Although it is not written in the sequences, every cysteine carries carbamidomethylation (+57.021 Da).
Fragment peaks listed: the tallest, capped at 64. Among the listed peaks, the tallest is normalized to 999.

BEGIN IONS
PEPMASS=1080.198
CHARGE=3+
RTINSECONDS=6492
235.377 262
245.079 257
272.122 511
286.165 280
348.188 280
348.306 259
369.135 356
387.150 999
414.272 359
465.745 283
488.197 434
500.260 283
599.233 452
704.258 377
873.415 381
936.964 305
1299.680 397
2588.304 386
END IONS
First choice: [Acetyl]-SAADTESYAFSADINQLLSLIINTFYSNK
Posterior probability: 60%
Peak annotations: 387.150 b4, 272.122 b3, 599.233 b6-H2O, 488.197 b5, 1299.680 y11, 873.415 y7, 369.135 b4-H2O, 348.188 y3

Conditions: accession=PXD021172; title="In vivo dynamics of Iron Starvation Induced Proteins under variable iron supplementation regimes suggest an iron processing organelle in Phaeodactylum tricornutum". Sample origin: Phaeodactylum tricornutum. Recorded for this sample: material: cells. Protease: trypsin. These spectra were measured on Q Exactive Plus.